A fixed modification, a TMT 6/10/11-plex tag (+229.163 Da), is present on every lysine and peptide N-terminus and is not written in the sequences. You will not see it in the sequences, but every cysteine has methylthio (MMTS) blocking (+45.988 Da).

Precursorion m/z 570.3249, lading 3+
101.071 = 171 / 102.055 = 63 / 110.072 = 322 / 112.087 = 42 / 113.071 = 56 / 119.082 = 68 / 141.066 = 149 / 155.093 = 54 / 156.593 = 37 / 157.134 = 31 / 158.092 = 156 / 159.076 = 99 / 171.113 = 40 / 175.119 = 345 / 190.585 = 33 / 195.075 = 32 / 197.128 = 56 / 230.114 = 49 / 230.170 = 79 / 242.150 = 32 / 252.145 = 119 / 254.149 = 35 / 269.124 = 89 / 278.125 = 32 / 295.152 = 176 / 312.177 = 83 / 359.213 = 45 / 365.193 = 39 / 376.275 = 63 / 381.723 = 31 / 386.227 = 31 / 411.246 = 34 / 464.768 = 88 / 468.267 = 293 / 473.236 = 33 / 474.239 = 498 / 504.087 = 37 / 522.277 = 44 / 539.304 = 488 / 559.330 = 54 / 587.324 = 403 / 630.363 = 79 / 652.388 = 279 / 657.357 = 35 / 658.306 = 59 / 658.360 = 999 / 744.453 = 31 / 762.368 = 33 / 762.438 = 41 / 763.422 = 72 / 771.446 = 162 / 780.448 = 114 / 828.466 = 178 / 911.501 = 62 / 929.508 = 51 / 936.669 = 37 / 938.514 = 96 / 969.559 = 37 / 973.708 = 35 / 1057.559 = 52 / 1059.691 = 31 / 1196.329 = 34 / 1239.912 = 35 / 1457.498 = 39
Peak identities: y1 = 175.119 | y2 = 312.177 | y2++ = 156.593 | y3 = 411.246 | y4 = 468.267 | y5 = 539.304 | y6 = 652.388 | y7 = 780.448 | y9 = 938.514 | b1 = 359.213 | b2 = 474.239 | b3 = 587.324 | b4 = 658.360 | b5 = 771.446 | b6 = 828.466 | b7 = 929.508 | y1-NH3 = 158.092 | y2-NH3 = 295.152 | y5-NH3 = 522.277 | y7-NH3 = 763.422 | b7-H2O = 911.501 | a3 = 559.330 | a4 = 630.363 | int GT-H2O = 141.066 | int GT = 159.076 | int LG = 171.113 | int TQ = 230.114 | int QL = 242.150 | int AGVH = 365.193 | imm Q = 101.071 | imm E = 102.055 | imm H = 110.072 | imm R-NH3 = 112.087 | whole tag = 230.170
Peptide: EDLALGTQLAGVHR (99%)
Chemical formula: C71[13C]4H126N21[15N]O23
Intensity explained: 81%
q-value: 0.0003
Protein match: Formin homology 2 domain containing 3 (FHOD3, G1SDW2)
Residues: 35-48
Protein's organism: Oryctolagus cuniculus
Measured neutral mass: 1707.953 Da

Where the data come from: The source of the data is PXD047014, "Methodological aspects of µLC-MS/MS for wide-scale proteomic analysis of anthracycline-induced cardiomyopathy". The sample comes from Oryctolagus cuniculus. Conditions of this sample: strain: New Zealand White; material: left ventricular myocardium; tmt channels: daunorubicin-treated and saline control, 3 animals each. Enzymatic digestion was performed using trypsin. Acquired on Q Exactive with HCD.